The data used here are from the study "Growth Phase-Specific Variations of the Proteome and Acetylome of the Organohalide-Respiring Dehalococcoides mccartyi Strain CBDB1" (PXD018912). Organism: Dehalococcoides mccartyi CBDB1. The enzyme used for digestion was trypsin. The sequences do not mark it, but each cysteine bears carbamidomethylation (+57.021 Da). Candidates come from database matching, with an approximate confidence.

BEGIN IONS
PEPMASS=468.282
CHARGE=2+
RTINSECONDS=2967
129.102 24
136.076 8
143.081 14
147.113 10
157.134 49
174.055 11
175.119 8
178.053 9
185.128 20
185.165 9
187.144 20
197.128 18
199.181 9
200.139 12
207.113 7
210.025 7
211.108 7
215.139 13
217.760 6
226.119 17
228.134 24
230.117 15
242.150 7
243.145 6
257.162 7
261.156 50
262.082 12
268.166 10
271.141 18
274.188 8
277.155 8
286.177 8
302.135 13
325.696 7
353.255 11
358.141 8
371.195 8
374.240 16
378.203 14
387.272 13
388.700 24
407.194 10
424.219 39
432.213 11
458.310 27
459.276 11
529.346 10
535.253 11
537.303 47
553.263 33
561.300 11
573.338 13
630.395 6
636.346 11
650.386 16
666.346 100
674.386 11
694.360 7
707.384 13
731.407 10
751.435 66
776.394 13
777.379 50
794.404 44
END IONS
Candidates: {"ALTIYINK": "99%"}
PTMs: none; Formula: C44H74N10O12; Intensity explained: 32%; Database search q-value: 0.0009; Protein: Uncharacterized protein (cbdbB30, A0A916KNQ8); Taxon: Dehalococcoides mccartyi; Neutral mass: 934.549 Da
Peak annotations: 129.10 -> y1-18 | 136.08 -> immonium Y | 147.11 -> y1 | 157.13 -> a2 | 185.13 -> b2 | 243.15 -> y2-18 | 261.16 -> y2 | 268.17 -> b3-18 | 286.18 -> b3 | 325.70 -> y5^2+ | 374.24 -> y3 | 378.20 -> int(TIY) | 459.28 -> precursor-18^2+ | 537.30 -> y4 | 650.39 -> y5 | 751.44 -> y6